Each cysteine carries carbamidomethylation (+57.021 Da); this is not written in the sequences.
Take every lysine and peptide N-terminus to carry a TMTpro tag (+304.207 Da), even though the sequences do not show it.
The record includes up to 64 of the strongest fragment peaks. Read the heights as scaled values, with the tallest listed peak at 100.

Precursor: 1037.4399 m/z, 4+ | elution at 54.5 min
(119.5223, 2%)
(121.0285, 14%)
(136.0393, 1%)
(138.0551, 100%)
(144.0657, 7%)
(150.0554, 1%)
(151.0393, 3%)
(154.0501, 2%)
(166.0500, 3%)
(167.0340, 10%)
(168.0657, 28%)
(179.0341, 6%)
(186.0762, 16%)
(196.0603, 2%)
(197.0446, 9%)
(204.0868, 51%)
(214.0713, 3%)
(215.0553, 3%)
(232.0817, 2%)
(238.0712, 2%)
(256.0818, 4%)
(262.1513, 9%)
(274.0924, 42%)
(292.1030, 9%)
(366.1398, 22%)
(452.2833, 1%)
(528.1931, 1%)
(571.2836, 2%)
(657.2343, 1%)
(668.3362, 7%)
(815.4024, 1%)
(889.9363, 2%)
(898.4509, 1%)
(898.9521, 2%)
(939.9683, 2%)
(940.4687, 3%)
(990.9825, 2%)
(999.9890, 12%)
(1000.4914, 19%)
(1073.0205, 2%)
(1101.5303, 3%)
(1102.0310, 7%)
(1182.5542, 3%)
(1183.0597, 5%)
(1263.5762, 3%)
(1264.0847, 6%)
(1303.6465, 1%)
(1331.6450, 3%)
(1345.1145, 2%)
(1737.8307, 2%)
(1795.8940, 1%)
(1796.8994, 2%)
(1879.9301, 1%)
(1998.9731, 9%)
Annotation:
262.1513,y2
571.2836,y5
668.3362,y6
815.4024,y7
1101.5303,y10
452.2833,b1
138.0551,HexNAc fragment
144.0657,HexNAc fragment
168.0657,HexNAc-2H2O
186.0762,HexNAc-H2O
204.0868,HexNAc
274.0924,NeuAc-H2O
292.1030,NeuAc
366.1398,HexHexNAc
528.1931,Hex2HexNAc
657.2343,HexHexNAcNeuAc
898.4509,Y0²⁺
999.9890,Y1²⁺
1073.0205,Y1+Fuc²⁺
1182.5542,Y3²⁺
1263.5762,Y4²⁺
1795.8940,Y0
1998.9731,Y1
898.9521,Y0²⁺ 13C
1000.4914,Y1²⁺ 13C
1183.0597,Y3²⁺ 13C
1264.0847,Y4²⁺ 13C
1796.8994,Y0 13C
Candidate sequences:
1. FEN[Glycan:HexNAc4Hex5Fuc1NeuAc2]QTGFPPPDSR: 0.90
Mods: an N-glycan of composition HexNAc4Hex5Fuc1NeuAc2 on N3
Chemical formula: C164[13C]7H265N25[15N]2O90
Matched intensity: 80%
Cleavages seen: 6 of 12
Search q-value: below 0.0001
Protein match: Versican core protein (VCAN, P13611)
Neutral mass: 4145.730 Da

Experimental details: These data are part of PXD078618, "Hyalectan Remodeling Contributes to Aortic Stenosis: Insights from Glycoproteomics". The biological source of the sample is Homo sapiens. Experimental condition: material: aortic valve leaflet; extract: guanidine HCl extract, glycopeptide enriched (HILIC-Z); multiplexed groups: control valve, noncalcified and calcified regions of diseased valve, pooled reference. The digest was prepared with trypsin. Data were collected with HCD fragmentation on Orbitrap Ascend.